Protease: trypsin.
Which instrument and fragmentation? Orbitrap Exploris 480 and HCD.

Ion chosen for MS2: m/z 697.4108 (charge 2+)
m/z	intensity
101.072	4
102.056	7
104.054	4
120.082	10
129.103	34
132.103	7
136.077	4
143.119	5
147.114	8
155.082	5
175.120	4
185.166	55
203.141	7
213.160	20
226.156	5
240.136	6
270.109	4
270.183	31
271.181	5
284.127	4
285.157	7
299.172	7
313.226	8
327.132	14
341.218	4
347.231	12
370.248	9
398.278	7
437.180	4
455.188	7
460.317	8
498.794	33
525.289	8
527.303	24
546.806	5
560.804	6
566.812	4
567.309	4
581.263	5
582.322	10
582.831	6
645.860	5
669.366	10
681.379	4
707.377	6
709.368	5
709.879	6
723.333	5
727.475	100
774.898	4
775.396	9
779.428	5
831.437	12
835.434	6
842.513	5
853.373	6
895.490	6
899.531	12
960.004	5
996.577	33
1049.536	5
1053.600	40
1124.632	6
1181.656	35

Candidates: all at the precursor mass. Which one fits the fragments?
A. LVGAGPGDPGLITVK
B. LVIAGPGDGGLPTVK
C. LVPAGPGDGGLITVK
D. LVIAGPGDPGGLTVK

Choice A, LVGAGPGDPGLITVK. The b and y ions that match come to 15 for A, 4 for B, 6 for C and 5 for D.

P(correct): 0.90
Runners-up: LVGAGPGDPGLLTVK (confidence 0.10)
Fragment matches, taking the likeliest candidate:
129.10,y1-H2O+
147.11,y1+
155.08,int. GP
185.17,a2+
213.16,b2+
270.11,int. PGD
270.18,b3+
285.16,int. VGAG
313.23,a4+
327.13,int. GPGD
341.22,b4+
347.23,y3+
460.32,y4+
498.79,y10++
527.30,y11++
582.32,y13-H2O++
727.48,y7+
842.51,y8+
899.53,y9+
996.58,y10+
1053.60,y11+
1124.63,y12+
1181.66,y13+